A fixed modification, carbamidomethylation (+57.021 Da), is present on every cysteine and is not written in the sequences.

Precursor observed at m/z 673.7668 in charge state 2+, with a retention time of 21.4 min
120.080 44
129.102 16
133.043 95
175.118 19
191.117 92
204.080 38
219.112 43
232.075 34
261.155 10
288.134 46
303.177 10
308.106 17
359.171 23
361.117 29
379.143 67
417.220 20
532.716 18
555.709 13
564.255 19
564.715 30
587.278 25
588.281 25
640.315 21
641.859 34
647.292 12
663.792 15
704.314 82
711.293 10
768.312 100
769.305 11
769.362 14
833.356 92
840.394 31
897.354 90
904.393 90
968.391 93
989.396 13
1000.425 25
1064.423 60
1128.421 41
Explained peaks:
m/z 175.118: y1 +R
m/z 303.177: y2 +Q
m/z 417.220: y3 +N
m/z 564.255: y4 +M[+15.9949]
m/z 711.293: y5 +M[+15.9949]
m/z 768.312: y6 +G
m/z 897.354: y7 +E
m/z 968.391: y8 +A
m/z 1128.421: y9 +C
m/z 564.715: y9(2+)
m/z 219.112: b2 +AF
m/z 379.143: b3 +C
m/z 647.292: y5-CH4SO
m/z 704.314: y6-CH4SO
m/z 833.356: y7-CH4SO
m/z 904.393: y8-CH4SO
m/z 1064.423: y9-CH4SO
m/z 532.716: y9-CH4SO(2+)
m/z 555.709: y9-H2O(2+)
m/z 191.117: a2
m/z 204.080: int. CA-CO
m/z 232.075: int. CA
m/z 308.106: int. FC
m/z 361.117: int. CAE
m/z 120.080: F immonium
m/z 133.043: C(cam) immonium
Call: AFCAEGM[+15.9949]M[+15.9949]NQR
Match confidence: 99%
Modifications: oxidation on M7 and oxidation on M8
Calculated monoisotopic mass: 1345.5213 Da
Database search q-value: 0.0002
Observed mass: 1345.519 Da
Residues whose order the peaks leave open: A1-F2

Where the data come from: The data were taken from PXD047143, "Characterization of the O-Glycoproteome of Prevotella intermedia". Species sampled: Prevotella intermedia ATCC 25611 = DSM 20706. The sample: strain: ATCC 25611. Proteolysis: trypsin. Acquired on Orbitrap Fusion Lumos.